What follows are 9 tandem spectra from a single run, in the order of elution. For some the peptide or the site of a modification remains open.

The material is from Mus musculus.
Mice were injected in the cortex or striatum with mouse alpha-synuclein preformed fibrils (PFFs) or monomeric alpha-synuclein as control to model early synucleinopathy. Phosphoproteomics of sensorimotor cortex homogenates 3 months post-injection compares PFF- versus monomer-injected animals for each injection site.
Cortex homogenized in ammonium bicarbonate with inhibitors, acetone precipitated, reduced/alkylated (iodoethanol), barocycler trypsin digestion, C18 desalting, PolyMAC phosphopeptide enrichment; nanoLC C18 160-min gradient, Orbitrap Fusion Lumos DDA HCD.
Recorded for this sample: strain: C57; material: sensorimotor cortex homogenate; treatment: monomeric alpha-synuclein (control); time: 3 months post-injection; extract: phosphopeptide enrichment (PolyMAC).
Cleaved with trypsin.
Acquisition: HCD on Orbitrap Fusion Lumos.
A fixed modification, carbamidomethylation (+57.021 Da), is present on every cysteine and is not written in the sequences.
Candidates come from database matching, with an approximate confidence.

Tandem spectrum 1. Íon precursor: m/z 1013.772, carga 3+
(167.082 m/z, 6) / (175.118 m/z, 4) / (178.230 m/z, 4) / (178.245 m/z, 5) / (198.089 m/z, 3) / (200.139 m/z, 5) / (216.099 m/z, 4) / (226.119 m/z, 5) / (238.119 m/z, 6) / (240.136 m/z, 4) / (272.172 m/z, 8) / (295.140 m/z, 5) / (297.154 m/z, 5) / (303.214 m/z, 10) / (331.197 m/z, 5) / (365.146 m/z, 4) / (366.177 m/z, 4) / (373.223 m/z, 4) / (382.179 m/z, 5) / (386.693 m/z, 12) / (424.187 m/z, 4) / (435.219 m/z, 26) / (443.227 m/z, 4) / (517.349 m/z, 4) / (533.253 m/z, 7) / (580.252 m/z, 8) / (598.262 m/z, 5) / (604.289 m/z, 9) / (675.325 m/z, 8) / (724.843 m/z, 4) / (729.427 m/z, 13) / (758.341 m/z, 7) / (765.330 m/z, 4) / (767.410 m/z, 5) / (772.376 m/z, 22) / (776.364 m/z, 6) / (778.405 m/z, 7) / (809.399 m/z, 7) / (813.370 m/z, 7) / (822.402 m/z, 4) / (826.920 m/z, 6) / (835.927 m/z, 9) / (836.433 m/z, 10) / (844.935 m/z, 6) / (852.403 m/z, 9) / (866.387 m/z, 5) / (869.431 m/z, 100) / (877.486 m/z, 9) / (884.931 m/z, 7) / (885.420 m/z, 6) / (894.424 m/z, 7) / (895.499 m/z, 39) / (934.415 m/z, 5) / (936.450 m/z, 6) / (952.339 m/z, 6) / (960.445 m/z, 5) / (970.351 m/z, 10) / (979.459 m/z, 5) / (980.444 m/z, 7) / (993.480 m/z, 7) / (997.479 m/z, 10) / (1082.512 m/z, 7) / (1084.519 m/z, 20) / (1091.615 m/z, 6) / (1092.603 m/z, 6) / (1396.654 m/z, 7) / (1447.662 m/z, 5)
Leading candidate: AKDQPDGTSLS(+79.97)PAQS(+79.97)PSQSQPPAACTPR
Certainty: 75%
Also possible: AKDQPDGTS(+79.97)LSPAQS(+79.97)PSQSQPPAACTPR 15%
Too few site-determining ions to place the modification firmly.
Observed mass: 3038.294 Da
Identified fragments, taking the likeliest candidate: [(175.118, "y_1"), (272.172, "y_2"), (373.223, "y_3"), (533.253, "y_4"), (604.289, "y_5"), (675.325, "y_6"), (772.376, "y_7"), (386.693, "y_7++"), (869.431, "y_8"), (435.219, "y_8++"), (997.479, "y_9"), (1084.519, "y_10"), (1396.654, "y_13"), (200.139, "b_2"), (443.227, "b_4"), (813.370, "b_8"), (852.403, "y_8-NH3"), (297.154, "b_3-H2O"), (1082.512, "b_11-H3PO4"), (198.089, "internal SQ-H2O"), (216.099, "internal SQ"), (226.119, "internal QP"), (240.136, "internal PAA"), (598.262, "internal PPAACT")]

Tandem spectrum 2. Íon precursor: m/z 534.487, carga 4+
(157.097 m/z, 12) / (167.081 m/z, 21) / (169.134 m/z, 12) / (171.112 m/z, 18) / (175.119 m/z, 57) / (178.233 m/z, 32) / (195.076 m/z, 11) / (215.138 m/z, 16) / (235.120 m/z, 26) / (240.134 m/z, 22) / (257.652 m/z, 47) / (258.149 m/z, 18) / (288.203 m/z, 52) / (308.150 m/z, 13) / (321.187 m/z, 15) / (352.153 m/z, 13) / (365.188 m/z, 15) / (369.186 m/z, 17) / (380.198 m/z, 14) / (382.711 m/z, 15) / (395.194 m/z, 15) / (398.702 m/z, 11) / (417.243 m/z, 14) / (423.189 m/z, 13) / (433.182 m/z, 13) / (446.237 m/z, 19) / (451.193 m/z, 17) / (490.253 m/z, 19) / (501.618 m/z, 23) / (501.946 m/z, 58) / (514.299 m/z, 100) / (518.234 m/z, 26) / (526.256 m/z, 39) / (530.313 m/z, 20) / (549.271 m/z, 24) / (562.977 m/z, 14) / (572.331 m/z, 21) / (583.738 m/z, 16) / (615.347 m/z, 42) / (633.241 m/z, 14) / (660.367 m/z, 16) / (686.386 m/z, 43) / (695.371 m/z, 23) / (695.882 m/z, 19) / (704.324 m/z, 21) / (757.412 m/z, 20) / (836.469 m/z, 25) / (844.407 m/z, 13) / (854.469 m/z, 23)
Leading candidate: GNKS(+79.97)PS(+79.97)PPPDGSPAATPEIR
Certainty: 75%
Also possible: GNKS(+79.97)PSPPPDGS(+79.97)PAATPEIR 20%
Too few site-determining ions to place the modification firmly.
Observed mass: 2133.919 Da
Identified fragments, taking the likeliest candidate: [(175.119, "y_1"), (288.203, "y_2"), (417.243, "y_3"), (514.299, "y_4"), (257.652, "y_4++"), (615.347, "y_5"), (686.386, "y_6"), (757.412, "y_7"), (854.469, "y_8"), (836.469, "y_8-H2O"), (369.186, "b_4-H3PO4"), (633.241, "b_6-H3PO4"), (240.134, "internal PAA")]

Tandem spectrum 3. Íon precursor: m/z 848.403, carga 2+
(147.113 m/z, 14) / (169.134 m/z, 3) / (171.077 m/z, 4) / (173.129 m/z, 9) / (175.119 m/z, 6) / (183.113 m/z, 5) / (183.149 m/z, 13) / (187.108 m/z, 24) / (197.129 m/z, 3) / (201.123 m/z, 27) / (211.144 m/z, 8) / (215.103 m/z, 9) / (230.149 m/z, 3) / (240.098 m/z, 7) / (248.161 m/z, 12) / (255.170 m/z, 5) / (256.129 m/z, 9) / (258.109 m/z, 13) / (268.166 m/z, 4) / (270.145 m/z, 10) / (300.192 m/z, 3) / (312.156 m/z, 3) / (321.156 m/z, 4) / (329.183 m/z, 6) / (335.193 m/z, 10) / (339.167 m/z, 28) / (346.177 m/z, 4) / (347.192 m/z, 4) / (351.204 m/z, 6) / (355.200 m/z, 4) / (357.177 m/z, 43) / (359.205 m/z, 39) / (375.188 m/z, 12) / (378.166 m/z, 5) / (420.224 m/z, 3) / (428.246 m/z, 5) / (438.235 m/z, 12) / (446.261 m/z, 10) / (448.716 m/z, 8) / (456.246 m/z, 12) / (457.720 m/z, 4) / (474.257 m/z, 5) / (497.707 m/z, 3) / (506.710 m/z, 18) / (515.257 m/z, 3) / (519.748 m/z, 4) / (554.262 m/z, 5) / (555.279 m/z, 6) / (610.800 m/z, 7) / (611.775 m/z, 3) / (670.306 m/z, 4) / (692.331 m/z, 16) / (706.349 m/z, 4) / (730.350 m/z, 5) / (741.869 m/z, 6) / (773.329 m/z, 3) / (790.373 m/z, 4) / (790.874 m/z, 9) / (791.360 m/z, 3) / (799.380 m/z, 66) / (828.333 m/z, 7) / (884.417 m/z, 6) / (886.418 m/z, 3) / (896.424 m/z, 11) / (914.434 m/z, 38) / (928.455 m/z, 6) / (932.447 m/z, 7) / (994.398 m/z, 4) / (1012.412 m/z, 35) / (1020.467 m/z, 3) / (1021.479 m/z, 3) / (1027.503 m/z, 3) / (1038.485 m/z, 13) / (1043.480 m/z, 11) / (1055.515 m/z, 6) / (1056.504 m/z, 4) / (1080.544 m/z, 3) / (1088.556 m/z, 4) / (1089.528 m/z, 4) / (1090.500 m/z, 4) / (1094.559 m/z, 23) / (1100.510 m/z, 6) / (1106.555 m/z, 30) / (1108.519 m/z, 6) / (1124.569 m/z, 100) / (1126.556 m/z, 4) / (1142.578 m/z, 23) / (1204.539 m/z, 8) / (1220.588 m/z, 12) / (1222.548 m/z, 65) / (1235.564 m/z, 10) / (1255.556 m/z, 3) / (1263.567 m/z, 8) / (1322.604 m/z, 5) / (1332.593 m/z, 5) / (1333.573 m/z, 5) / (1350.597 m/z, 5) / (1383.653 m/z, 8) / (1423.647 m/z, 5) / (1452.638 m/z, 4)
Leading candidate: VTSSVPLPSGGTSS(+79.97)PSR
Certainty: 85%
Also possible: VTSSVPLPSGGTS(+79.97)SPSR 10%
Too few site-determining ions to place the modification firmly.
Observed mass: 1694.791 Da
Identified fragments, taking the likeliest candidate: [(175.119, "y_1"), (359.205, "y_3"), (828.333, "y_8"), (1012.412, "y_10"), (506.710, "y_10++"), (1222.548, "y_12"), (611.775, "y_12++"), (201.123, "b_2"), (375.188, "b_4"), (474.257, "b_5"), (515.257, "y_5-H3PO4"), (730.350, "y_8-H3PO4"), (914.434, "y_10-H3PO4"), (994.398, "y_10-H2O"), (457.720, "y_10-H3PO4++"), (497.707, "y_10-H2O++"), (1124.569, "y_12-H3PO4"), (1204.539, "y_12-H2O"), (183.113, "b_2-H2O"), (270.145, "b_3-H2O"), (357.177, "b_4-H2O"), (456.246, "b_5-H2O"), (173.129, "a_2"), (347.192, "a_4"), (446.261, "a_5"), (169.134, "internal VP-CO"), (183.149, "internal PL-CO"), (187.108, "internal SV"), (197.129, "internal VP"), (211.144, "internal PL"), (355.200, "internal LPSG")]

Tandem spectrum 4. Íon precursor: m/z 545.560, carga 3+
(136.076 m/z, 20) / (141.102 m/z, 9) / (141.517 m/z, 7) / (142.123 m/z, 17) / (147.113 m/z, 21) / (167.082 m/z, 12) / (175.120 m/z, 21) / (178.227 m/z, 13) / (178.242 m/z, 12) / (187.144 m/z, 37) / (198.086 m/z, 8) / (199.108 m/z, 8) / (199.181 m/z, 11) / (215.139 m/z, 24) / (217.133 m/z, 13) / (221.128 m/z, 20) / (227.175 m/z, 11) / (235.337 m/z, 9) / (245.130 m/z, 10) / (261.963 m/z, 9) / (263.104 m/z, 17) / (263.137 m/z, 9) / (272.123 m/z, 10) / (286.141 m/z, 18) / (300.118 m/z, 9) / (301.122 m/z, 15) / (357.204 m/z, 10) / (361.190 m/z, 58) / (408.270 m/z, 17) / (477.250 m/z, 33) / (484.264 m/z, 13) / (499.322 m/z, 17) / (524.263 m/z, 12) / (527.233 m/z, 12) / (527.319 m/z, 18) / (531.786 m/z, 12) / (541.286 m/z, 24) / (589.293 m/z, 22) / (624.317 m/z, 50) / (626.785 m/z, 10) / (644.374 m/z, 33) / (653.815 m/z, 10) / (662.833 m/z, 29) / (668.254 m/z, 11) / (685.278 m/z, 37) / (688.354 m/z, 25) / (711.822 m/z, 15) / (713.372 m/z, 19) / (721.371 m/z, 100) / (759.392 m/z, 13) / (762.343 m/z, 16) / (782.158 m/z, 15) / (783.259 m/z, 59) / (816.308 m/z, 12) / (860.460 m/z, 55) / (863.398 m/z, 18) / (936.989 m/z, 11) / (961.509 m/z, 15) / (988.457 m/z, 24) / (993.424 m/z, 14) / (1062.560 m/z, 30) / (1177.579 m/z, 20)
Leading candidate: KQDS(+79.97)DEMPFGCIK
Certainty: 90%
Observed mass: 1633.658 Da
Identified fragments: [(147.113, "y_1"), (477.250, "y_4"), (624.317, "y_5"), (721.371, "y_6"), (361.190, "y_6++"), (783.259, "b_6"), (685.278, "b_6-H3PO4")]

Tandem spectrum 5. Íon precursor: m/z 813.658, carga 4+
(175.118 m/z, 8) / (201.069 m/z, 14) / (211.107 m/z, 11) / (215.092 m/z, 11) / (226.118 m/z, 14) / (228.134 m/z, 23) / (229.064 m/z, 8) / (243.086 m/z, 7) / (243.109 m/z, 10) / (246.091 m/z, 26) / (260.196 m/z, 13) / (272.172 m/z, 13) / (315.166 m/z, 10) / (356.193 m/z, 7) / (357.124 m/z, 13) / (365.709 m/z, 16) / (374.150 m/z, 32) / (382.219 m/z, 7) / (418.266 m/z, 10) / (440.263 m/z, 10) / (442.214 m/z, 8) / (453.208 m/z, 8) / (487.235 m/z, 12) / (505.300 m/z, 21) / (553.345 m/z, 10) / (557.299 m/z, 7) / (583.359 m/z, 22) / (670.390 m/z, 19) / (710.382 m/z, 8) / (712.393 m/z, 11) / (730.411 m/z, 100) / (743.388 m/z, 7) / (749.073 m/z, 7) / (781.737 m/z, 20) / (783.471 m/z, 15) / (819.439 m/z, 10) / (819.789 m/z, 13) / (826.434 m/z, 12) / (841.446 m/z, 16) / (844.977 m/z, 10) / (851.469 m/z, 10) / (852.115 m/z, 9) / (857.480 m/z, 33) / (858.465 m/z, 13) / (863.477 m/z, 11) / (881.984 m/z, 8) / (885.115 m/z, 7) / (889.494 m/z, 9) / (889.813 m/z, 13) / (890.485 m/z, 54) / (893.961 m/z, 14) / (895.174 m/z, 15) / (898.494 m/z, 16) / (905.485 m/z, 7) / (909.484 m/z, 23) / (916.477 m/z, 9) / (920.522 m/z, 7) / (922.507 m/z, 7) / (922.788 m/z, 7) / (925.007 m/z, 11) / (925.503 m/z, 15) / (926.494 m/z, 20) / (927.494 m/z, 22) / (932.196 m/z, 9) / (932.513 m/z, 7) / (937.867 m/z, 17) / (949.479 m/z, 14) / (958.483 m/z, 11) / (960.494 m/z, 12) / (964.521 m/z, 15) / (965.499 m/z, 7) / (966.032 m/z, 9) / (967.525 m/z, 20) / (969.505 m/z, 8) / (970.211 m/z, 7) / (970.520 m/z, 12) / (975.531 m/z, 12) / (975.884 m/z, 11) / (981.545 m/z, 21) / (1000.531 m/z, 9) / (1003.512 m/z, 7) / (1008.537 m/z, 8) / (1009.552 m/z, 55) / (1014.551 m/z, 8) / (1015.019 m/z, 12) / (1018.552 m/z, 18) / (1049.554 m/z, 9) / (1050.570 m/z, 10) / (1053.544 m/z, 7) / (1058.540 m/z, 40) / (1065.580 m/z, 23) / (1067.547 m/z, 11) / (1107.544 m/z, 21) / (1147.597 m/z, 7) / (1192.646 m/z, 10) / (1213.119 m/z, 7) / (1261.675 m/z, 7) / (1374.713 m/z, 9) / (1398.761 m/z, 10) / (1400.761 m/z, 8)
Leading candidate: MNQLLSRT(+79.97)PALS(+79.97)PQRPLTTQQPQSGTLK
Certainty: 55%
Also possible: MNQLLS(+79.97)RTPALS(+79.97)PQRPLTTQQPQSGTLK 30%
Too few site-determining ions to place the modification firmly.
Observed mass: 3250.603 Da
Identified fragments, taking the likeliest candidate: [(260.196, "y_2"), (418.266, "y_4"), (505.300, "y_5"), (730.411, "y_7"), (365.709, "y_7++"), (858.465, "y_8"), (1398.761, "y_13"), (890.485, "y_16++"), (743.388, "y_20+++"), (246.091, "b_2"), (374.150, "b_3"), (487.235, "b_4"), (712.393, "y_7-H2O"), (841.446, "y_8-NH3"), (969.505, "y_9-NH3"), (881.984, "y_16-NH3++"), (925.007, "y_17-H3PO4++"), (981.545, "y_18-H3PO4++"), (1065.580, "y_20-H3PO4++"), (229.064, "b_2-NH3"), (357.124, "b_3-NH3"), (926.494, "b_8-H3PO4"), (356.193, "internal NQL"), (382.219, "internal PQR"), (925.503, "y_17-H3PO4++ isotope"), (927.494, "b_8-H3PO4 isotope")]

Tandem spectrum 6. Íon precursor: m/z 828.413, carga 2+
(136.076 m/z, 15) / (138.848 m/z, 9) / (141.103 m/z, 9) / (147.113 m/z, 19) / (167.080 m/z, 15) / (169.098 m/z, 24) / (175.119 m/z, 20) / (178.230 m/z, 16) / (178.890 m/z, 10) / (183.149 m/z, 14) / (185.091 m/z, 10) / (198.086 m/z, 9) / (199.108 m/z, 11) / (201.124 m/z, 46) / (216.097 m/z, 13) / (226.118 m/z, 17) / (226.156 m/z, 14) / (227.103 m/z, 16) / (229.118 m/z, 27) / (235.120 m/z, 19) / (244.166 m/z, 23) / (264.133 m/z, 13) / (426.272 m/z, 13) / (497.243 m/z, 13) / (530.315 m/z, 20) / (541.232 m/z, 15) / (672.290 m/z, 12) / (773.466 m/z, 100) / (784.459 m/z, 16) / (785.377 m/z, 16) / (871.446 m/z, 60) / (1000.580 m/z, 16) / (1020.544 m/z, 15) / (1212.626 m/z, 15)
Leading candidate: DLTNNNIPHLLS(+79.97)PK
Certainty: 99%
Observed mass: 1654.811 Da
Identified fragments: [(147.113, "y_1"), (244.166, "y_2"), (871.446, "y_7"), (1212.626, "y_10"), (229.118, "b_2"), (672.290, "b_6"), (785.377, "b_7"), (226.156, "y_2-H2O"), (426.272, "y_4-H3PO4"), (773.466, "y_7-H3PO4"), (1000.580, "y_9-H3PO4"), (541.232, "b_5-NH3"), (201.124, "a_2"), (198.086, "internal TN-H2O"), (216.097, "internal TN"), (235.120, "internal PH")]

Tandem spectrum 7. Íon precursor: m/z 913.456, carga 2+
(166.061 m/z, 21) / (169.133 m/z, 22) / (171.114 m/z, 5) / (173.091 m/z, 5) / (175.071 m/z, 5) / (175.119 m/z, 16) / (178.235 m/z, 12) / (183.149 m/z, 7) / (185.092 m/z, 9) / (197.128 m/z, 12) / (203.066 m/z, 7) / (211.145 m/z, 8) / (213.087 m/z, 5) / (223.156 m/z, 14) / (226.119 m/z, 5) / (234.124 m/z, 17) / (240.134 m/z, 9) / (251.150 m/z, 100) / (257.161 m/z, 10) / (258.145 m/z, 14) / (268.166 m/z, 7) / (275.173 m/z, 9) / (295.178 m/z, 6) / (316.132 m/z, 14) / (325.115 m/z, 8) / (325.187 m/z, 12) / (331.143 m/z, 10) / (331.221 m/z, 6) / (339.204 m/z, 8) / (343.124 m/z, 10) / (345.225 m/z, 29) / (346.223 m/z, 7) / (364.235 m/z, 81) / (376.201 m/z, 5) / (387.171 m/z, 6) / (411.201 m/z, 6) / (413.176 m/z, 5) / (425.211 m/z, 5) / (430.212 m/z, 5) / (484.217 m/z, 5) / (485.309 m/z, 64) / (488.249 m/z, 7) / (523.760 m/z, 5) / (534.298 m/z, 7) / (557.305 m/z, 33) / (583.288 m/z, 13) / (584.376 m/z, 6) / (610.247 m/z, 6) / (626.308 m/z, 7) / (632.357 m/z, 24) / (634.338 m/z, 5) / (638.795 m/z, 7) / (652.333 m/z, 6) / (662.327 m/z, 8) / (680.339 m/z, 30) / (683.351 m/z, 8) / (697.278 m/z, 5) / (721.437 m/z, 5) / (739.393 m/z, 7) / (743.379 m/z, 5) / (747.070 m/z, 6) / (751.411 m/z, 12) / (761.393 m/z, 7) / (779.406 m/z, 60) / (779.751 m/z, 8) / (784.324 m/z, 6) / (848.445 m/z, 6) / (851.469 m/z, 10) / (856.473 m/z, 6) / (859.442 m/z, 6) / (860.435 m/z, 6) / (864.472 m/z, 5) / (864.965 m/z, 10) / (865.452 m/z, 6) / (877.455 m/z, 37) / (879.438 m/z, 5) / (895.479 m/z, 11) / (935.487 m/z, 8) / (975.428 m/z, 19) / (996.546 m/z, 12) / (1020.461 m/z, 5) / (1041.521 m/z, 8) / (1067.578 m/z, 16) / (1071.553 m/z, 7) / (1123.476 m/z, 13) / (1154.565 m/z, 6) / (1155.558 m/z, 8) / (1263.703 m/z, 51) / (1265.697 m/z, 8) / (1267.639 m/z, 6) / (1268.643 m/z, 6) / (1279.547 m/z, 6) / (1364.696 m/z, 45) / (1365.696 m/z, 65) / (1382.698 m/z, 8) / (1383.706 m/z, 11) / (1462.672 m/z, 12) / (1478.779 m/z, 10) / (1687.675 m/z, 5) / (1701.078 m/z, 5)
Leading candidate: IHLPLNYPPGS(+79.97)PDLGR
Certainty: 99%
Observed mass: 1824.897 Da
Identified fragments: [(175.119, "y_1"), (345.225, "y_3"), (557.305, "y_5"), (975.428, "y_9"), (1462.672, "y_13"), (251.150, "b_2"), (364.235, "b_3"), (851.469, "b_7"), (683.351, "y_7-H3PO4"), (877.455, "y_9-H3PO4"), (1154.565, "y_11-H3PO4"), (1267.639, "y_12-H3PO4"), (1364.696, "y_13-H3PO4"), (739.393, "y_14-H3PO4++"), (346.223, "b_3-H2O"), (1383.706, "b_13-H3PO4"), (223.156, "a_2"), (864.472, "prec-H3PO4++"), (325.187, "internal PLN"), (488.249, "internal PLNY"), (1155.558, "y_11-H3PO4 isotope"), (1268.643, "y_12-H3PO4 isotope"), (1365.696, "y_13-H3PO4 isotope")]

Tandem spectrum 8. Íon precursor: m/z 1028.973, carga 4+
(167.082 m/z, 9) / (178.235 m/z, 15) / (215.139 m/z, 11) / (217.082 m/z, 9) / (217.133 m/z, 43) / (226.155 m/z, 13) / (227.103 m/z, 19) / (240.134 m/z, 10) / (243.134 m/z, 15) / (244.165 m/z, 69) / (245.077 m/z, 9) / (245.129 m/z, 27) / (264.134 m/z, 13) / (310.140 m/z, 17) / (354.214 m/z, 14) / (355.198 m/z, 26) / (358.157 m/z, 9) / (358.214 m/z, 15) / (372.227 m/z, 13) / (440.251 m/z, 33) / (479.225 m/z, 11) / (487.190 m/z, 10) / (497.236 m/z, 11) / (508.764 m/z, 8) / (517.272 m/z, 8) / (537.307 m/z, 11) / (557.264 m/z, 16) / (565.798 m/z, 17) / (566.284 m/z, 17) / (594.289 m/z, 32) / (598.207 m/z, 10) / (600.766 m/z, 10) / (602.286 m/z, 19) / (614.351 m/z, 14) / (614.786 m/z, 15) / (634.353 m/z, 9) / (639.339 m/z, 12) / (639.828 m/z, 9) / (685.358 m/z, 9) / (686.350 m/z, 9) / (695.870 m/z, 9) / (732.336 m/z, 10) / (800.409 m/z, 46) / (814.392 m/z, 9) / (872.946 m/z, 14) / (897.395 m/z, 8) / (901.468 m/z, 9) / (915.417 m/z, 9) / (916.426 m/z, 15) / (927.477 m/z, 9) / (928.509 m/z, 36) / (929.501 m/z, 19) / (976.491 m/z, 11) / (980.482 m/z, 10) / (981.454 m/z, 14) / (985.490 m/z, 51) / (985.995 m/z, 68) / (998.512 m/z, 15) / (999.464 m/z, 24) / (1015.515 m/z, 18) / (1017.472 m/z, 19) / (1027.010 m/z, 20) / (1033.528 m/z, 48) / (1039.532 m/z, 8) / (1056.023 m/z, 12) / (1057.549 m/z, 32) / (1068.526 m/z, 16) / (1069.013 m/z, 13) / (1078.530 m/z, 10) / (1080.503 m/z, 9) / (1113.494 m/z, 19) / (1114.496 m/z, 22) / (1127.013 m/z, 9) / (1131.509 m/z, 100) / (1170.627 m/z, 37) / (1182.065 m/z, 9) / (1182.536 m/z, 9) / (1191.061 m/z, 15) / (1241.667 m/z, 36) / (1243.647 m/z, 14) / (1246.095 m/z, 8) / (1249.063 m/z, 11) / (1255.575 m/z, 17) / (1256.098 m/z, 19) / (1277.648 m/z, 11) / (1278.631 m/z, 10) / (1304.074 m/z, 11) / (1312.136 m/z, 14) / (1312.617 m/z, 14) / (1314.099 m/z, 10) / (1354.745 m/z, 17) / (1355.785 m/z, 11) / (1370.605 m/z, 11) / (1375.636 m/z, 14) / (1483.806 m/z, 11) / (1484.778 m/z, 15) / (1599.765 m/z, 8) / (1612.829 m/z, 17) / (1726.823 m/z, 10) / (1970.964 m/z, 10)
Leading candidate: KLES(+79.97)PPPSTNPFLEDETT(+79.97)PEMEELALEKGELEQPK
Certainty: 95%
Observed mass: 4111.863 Da
Identified fragments: [(244.165, "y_2"), (372.227, "y_3"), (614.351, "y_5"), (800.409, "y_7"), (928.509, "y_8"), (1057.549, "y_9"), (1170.627, "y_10"), (1241.667, "y_11"), (1354.745, "y_12"), (1483.806, "y_13"), (1612.829, "y_14"), (985.490, "y_17++"), (1191.061, "y_20++"), (732.336, "b_6"), (916.426, "b_8"), (1017.472, "b_9"), (1131.509, "b_10"), (614.786, "b_11++"), (1375.636, "b_12"), (226.155, "y_2-H2O"), (354.214, "y_3-H2O"), (355.198, "y_3-NH3"), (1039.532, "y_9-H2O"), (1726.823, "y_15-NH3"), (976.491, "y_17-H2O++"), (1027.010, "y_18-H3PO4++"), (1182.536, "y_20-NH3++"), (1304.074, "y_22-H2O++"), (440.251, "b_4-H3PO4"), (537.307, "b_5-H3PO4"), (634.353, "b_6-H3PO4"), (358.157, "b_6-NH3++"), (999.464, "b_9-H2O"), (1033.528, "b_10-H3PO4"), (1113.494, "b_10-H2O"), (1114.496, "b_10-NH3"), (517.272, "b_10-H3PO4++"), (565.798, "b_11-H3PO4++"), (1277.648, "b_12-H3PO4"), (639.339, "b_12-H3PO4++"), (695.870, "b_13-H3PO4++"), (1599.765, "b_14-H2O"), (215.139, "internal LE-CO"), (217.082, "internal ED-CO"), (217.133, "internal PF-CO"), (227.103, "internal PE"), (243.134, "internal LE"), (245.077, "internal ED"), (245.129, "internal PF"), (358.214, "internal PFL"), (487.190, "internal PEME"), (497.236, "internal PPSTN"), (594.289, "internal PPPSTN"), (602.286, "internal PFLED"), (985.995, "y_17++ isotope")]

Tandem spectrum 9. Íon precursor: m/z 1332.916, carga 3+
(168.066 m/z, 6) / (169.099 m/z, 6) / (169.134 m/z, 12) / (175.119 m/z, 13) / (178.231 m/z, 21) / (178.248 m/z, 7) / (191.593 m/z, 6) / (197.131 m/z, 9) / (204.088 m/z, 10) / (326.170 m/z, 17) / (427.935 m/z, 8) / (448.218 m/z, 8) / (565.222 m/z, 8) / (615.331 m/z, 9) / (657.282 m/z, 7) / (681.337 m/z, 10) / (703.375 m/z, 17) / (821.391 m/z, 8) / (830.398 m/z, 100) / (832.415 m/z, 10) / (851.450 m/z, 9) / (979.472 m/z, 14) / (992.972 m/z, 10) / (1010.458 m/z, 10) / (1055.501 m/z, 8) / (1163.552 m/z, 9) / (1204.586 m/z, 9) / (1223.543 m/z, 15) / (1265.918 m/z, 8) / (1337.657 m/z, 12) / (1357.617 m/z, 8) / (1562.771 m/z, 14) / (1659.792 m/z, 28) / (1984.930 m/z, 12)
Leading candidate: SNTDSAMVLEEGS(+79.97)PGETQVPVEPPELEDFEAALGTDR
Certainty: 20%
Also possible: S(+79.97)NTDSAMVLEEGSPGETQVPVEPPELEDFEAALGTDR 15%; SNTDS(+79.97)AMVLEEGSPGETQVPVEPPELEDFEAALGTDR 10%; SNT(+79.97)DSAMVLEEGSPGETQVPVEPPELEDFEAALGTDR 5%; something else 50%
Too few site-determining ions to place the modification firmly.
Observed mass: 3995.726 Da
Identified fragments, taking the likeliest candidate: [(175.119, "y_1"), (448.218, "y_4"), (703.375, "y_7"), (832.415, "y_8"), (979.472, "y_9"), (1223.543, "y_11"), (1659.792, "y_15"), (830.398, "y_15++"), (1984.930, "y_18"), (992.972, "y_18++"), (821.391, "y_15-H2O++"), (326.170, "internal PVE")]